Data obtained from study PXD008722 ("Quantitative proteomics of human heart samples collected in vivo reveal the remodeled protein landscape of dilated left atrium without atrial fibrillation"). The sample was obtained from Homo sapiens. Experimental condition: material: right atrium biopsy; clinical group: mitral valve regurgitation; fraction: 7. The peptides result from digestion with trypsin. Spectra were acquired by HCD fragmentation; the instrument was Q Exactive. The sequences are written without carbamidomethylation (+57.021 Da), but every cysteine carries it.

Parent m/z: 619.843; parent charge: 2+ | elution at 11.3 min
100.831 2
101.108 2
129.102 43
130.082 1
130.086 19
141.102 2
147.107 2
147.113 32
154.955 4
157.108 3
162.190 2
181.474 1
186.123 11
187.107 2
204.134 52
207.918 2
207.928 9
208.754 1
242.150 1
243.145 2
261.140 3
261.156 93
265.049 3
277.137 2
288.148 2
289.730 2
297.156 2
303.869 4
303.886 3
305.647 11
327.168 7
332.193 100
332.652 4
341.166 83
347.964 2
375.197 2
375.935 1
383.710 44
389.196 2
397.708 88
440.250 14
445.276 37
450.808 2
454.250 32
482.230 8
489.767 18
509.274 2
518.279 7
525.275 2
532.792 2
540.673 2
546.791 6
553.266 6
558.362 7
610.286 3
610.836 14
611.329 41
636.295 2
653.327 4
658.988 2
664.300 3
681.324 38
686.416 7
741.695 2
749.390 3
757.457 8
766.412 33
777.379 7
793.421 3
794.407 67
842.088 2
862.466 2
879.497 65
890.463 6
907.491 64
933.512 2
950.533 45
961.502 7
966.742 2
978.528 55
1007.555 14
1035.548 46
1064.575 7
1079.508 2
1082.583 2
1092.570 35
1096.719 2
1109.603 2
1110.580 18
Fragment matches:
y1 +K 147.113
y2 +G 204.134
y3 +G 261.156
y4 +A 332.193
y5 +I 445.276
y6 +I 558.362
y8 +GA 686.416
y9 +A 757.457
y12 +MGH 1082.583
b2 +RM 288.148
b4 +GH 482.230
b5 +A 553.266
b6 +G 610.286
b6^2 305.647
b7 +A 681.324
b7^2 341.166
b8 +I 794.407
b8^2 397.708
b9 +I 907.491
b9^2 454.250
b10 +A 978.528
b10^2 489.767
b11 +G 1035.548
b11^2 518.279
b12 +G 1092.570
b12^2 546.791
y1-H2O 129.102
y1-NH3 130.086
y2-H2O 186.123
y2-NH3 187.107
y3-H2O 243.145
b7-NH3 664.300
b7-NH3^2 332.652
b8-NH3 777.379
b8-NH3^2 389.196
b9-NH3 890.463
b10-NH3 961.502
b11-H2O^2 509.274
a5 525.275
a7 653.327
a8 766.412
a9 879.497
a10 950.533
a11 1007.555
a12 1064.575
precursor-H2O^2 610.836
precursor-NH3^2 611.329
internal GAI 242.150
imm. K 101.108
Top hit: RMGHAGAIIAGGK, probability 0.99
PTMs: none
Elemental formula: C52H91N19O14S
Share of listed intensity explained: 88%
Backbone bonds with an ion: 11 of 12
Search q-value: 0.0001
Taxon: Homo sapiens